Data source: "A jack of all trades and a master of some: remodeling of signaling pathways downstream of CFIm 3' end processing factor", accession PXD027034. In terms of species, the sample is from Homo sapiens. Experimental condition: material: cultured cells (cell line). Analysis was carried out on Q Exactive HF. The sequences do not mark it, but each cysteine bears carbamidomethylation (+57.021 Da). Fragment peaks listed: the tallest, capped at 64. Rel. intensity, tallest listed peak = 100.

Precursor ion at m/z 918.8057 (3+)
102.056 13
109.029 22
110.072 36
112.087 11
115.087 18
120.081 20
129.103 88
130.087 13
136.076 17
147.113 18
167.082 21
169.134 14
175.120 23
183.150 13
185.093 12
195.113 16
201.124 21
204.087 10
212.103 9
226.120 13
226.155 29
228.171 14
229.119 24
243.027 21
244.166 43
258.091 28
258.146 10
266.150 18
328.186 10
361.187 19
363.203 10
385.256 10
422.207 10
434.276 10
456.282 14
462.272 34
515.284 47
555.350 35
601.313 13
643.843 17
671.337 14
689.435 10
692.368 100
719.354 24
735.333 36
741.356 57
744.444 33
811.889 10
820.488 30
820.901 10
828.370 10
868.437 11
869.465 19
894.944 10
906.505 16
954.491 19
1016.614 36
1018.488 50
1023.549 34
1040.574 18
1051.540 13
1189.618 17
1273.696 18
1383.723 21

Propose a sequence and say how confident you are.
VEVKVPPAPVPCPPPS[Phospho]PGPSAVPSSPK
Probability correct: 99%

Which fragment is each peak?
| m/z | ion |
|---|---|
| 147.11 | y1 |
| 244.17 | y2 |
| 515.28 | y5 |
| 258.15 | y5^2 |
| 869.47 | y9 |
| 1023.55 | y11 |
| 741.36 | y15^2 |
| 229.12 | b2 |
| 328.19 | b3 |
| 456.28 | b4 |
| 555.35 | b5 |
| 820.49 | b8 |
| 1016.61 | b10 |
| 1273.70 | b12 |
| 129.10 | y1-H2O |
| 130.09 | y1-NH3 |
| 226.16 | y2-H2O |
| 1189.62 | y13-H3PO4 |
| 643.84 | y14-H3PO4^2 |
| 1383.72 | y15-H3PO4 |
| 692.37 | y15-H3PO4^2 |
| 820.90 | y17-H3PO4^2 |
| 954.49 | y20-H3PO4^2 |
| 1051.54 | y22-H3PO4^2 |
| 201.12 | a2 |
| 167.08 | internal PS-H2O |
| 185.09 | internal PS |
| 195.11 | internal PP |
| 228.17 | internal VK |
| 258.09 | internal PC |
| 266.15 | internal PPA |
| 363.20 | internal PPAP |
| 462.27 | internal PPAPV |
| 102.06 | immonium E |

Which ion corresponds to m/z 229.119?
m/z 229.119 is due to b2, that is, the first 2 residues (VE), charge 1+.

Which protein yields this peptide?
BAG family molecular chaperone regulator 3 (BAG3, O95817), residues 362 to 388.

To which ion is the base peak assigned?
The identity of the m/z 692.368 peak is y15-H3PO4^2: the last 15 residues (PPPSPGPSAVPSSPK), charge 2+ after loss of phosphoric acid.

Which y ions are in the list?
y1, y2, y5, y9, y11 and y15.